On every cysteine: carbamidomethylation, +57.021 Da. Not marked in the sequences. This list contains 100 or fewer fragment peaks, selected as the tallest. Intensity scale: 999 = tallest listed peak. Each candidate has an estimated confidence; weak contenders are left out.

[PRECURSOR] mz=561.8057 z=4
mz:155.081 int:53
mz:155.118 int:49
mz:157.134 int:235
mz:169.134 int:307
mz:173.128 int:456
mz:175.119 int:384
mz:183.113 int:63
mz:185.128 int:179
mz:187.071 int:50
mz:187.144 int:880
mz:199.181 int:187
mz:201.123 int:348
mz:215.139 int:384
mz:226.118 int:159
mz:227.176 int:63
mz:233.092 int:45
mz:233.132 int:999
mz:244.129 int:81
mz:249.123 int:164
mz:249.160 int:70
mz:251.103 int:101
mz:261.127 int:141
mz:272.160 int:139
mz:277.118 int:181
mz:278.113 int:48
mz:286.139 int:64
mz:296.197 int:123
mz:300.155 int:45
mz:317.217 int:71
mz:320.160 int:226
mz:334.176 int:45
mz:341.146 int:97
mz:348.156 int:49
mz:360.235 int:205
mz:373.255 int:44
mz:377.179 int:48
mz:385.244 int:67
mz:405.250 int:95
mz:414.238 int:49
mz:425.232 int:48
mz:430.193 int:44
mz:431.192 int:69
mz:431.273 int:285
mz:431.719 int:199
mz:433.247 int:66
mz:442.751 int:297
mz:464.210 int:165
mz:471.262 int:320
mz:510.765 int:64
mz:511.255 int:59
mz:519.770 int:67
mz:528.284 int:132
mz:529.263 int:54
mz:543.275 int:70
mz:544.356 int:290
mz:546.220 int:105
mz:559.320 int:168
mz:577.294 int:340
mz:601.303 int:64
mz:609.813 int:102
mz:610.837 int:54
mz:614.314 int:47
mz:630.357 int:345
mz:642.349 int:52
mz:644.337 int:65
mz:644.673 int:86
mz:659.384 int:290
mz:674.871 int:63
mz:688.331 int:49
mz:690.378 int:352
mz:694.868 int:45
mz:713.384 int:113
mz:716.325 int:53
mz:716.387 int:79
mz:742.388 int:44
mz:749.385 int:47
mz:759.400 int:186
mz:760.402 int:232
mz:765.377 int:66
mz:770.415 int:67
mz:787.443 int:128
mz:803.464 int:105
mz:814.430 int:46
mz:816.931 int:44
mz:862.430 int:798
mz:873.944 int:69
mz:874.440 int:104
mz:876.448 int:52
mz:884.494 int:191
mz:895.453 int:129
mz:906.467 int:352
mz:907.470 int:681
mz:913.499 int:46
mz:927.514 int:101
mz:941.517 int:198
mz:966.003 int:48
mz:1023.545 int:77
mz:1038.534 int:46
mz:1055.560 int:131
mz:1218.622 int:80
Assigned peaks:
y1 175.119
y3 360.235
y4 431.273
y5 544.356
y6 659.384
y7 787.443
y8 884.494
y8^2+ 442.751
y9 941.517
y9^2+ 471.262
y10 1055.560
y10^2+ 528.284
y11 1218.622
y11^2+ 609.813
y13^2+ 694.868
y16^2+ 873.944
y18^2+ 966.003
y18^3+ 644.337
b2 201.123
b4 385.244
b9 927.514
b17^2+ 907.470
y7-17 770.415
y10-17 1038.534
y10-17^2+ 519.770
y11-17^2+ 601.303
b2-18 183.113
b3-18 296.197
a2 173.128
int(SIA) 272.160
int(DAV) 286.139
int(AID) 300.155
int(AVY) 334.176
int(PQD) 341.146
int(VYN) 377.179
int(KDAV) 414.238
int(DKDA) 430.193
y18^3+ 13C 644.673
y16^2+ 13C 874.440
Possible identities:
1. LSIAIDKDAVYNGPQDLAGKR, probability 0.99
Modified residues: none; Molecular formula: C98H162N28O32; Mass error: +1.2 ppm; Intensity explained: 38%; Cleavages seen: 16 of 20; Protein match: ATP phosphoribosyltransferase (hisG, B6EJ87); Neutral mass: 2243.194 Da; Residues the ladder does not order: L1-S2, D6-D8, G19-K20
Probable co-eluting peptide: TLFEAGEVVR [z=2] - b2 215.139, y3 373.255, y5 559.320, y6 630.357, y7 759.400, y8 906.467

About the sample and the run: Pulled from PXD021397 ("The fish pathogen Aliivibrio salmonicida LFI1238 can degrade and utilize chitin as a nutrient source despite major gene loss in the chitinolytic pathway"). The specimen is from Aliivibrio salmonicida LFI1238. Conditions of this sample: strain: LFI1238; medium: minimal medium with 1% beta-chitin as sole carbon source; time: mid-exponential phase. The proteins underwent trypsin digestion. Run on Q Exactive, fragmented with HCD.